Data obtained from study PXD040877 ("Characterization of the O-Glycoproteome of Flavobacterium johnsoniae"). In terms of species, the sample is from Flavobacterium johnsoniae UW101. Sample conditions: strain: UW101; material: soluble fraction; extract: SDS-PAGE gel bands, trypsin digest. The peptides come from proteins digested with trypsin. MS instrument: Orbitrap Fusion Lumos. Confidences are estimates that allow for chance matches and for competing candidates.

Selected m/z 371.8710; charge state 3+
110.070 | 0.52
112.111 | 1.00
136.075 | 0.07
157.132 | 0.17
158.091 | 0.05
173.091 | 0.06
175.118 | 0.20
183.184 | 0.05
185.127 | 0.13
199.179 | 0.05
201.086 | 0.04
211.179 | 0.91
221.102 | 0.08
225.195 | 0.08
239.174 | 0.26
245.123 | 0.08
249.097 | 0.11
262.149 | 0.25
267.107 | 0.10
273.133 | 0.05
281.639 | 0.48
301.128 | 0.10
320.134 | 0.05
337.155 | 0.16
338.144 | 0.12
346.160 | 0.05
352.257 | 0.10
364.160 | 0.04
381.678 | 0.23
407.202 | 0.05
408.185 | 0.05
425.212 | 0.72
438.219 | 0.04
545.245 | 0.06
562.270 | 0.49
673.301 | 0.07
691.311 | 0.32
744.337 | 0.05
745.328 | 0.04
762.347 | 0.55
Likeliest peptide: (+26.02)-VIIAEHYSR
Confidence: highly likely, 90%
Calculated monoisotopic mass: 1112.5978 Da
Protein: Branched-chain-amino-acid aminotransferase (Fjoh_4770, A5FAK5)
Taxon: Flavobacterium johnsoniae
Measured neutral mass: 1112.591 Da
Ions assigned: 175.118 (y1 +R), 262.149 (y2 +S), 425.212 (y3 +Y), 562.270 (y4 +H), 281.639 (y4^2+), 691.311 (y5 +E), 346.160 (y5^2+), 762.347 (y6 +A), 381.678 (y6^2+), 438.219 (y7^2+ +I), 239.174 (b2 +(+26.02)-VI), 352.257 (b3 +I), 158.091 (y1-17), 245.123 (y2-17), 407.202 (y3-18), 408.185 (y3-17), 545.245 (y4-17), 673.301 (y5-18), 337.155 (y5-18^2+), 744.337 (y6-18), 745.328 (y6-17), 211.179 (a2), 157.132 (int IA-28), 173.091 (int AE-28), 185.127 (int IA), 201.086 (int AE), 249.097 (int EH-18), 267.107 (int EH), 273.133 (int HY-28), 301.128 (int HY), 320.134 (int AEH-18), 338.144 (int AEH), 110.070 (imm H), 136.075 (imm Y)